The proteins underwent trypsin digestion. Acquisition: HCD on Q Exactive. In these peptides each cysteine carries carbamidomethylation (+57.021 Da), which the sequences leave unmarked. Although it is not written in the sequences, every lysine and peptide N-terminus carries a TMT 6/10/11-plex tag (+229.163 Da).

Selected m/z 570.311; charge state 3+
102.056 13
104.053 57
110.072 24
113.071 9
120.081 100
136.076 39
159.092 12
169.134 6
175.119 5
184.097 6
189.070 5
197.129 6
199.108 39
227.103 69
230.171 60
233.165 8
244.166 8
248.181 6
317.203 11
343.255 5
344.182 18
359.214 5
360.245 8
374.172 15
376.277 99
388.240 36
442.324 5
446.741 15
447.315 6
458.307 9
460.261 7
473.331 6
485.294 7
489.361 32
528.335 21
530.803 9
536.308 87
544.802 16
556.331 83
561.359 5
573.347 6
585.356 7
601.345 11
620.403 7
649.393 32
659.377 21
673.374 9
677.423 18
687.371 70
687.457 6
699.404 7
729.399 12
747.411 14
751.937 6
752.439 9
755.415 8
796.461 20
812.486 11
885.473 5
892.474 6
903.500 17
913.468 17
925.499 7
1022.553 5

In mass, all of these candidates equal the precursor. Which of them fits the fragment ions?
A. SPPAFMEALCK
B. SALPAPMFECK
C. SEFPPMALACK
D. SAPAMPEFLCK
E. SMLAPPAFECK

The answer is D. Matched fragment ions of the b and y series: 5 for A, 4 for B, 3 for C, 12 for D and 3 for E.

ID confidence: 0.99
Marked peaks:
102.056 → imm. E
104.053 → imm. M
120.081 → imm. F
199.108 → internal-PE-CO
227.103 → internal-PE
230.171 → tag ion
317.203 → b1
360.245 → a2
374.172 → internal-PEF
376.277 → y1
388.240 → b2
485.294 → b3
528.335 → a4
536.308 → y2
556.331 → b4
649.393 → y3
659.377 → a5
687.371 → b5
796.461 → y4
885.473 → a7
913.468 → b7
925.499 → y5
1022.553 → y6